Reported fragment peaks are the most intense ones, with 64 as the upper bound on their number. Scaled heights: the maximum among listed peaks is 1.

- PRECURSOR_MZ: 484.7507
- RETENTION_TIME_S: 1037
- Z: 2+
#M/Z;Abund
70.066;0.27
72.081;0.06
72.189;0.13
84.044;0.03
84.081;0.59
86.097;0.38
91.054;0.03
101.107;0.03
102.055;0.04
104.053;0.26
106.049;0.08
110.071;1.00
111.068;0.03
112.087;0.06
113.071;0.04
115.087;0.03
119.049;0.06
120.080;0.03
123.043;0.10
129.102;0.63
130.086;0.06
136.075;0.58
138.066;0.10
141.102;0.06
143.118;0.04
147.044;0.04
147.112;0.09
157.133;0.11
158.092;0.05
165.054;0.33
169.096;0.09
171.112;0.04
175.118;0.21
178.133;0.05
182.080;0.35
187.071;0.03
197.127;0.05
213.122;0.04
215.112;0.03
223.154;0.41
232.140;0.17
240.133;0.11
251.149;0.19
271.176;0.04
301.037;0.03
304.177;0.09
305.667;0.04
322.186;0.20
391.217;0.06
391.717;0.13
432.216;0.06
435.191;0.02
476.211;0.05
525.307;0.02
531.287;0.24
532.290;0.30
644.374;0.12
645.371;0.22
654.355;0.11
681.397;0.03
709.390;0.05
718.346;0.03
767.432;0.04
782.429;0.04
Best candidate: HIEGPM(ox)LR (90%)
PTMs: oxidation on M6 | Calculated monoisotopic mass: 967.4909 Da | Mass error: -4.2 ppm | Share of listed intensity explained: 38% | Cleavages seen: 3 of 7 | From protein: Histidinol-phosphate aminotransferase (hisC, A0A0K2G736) | Protein positions: 330-337 | Species: Nitrospira moscoviensis | Measured neutral mass: 967.487 Da | Residues the ladder does not order: H1-I2, E3-G4, P5-L7
Explained peaks: Imm-P = 70.07, Imm-E-H2O = 84.04, Imm-L/I = 86.10, Imm-E = 102.06, Imm-M = 104.05, Imm-H = 110.07, Imm-R-NH3 = 112.09, y1-NH3 = 158.09, y1 = 175.12, a2 = 223.15, b2 = 251.15, y2-NH3 = 271.18, y4 = 532.29, y6-CH4SO = 654.36, y6 = 718.35

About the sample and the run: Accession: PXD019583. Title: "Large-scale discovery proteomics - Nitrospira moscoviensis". Material from Nitrospira moscoviensis was analysed. Protease for the digest: trypsin. Run on Q Exactive.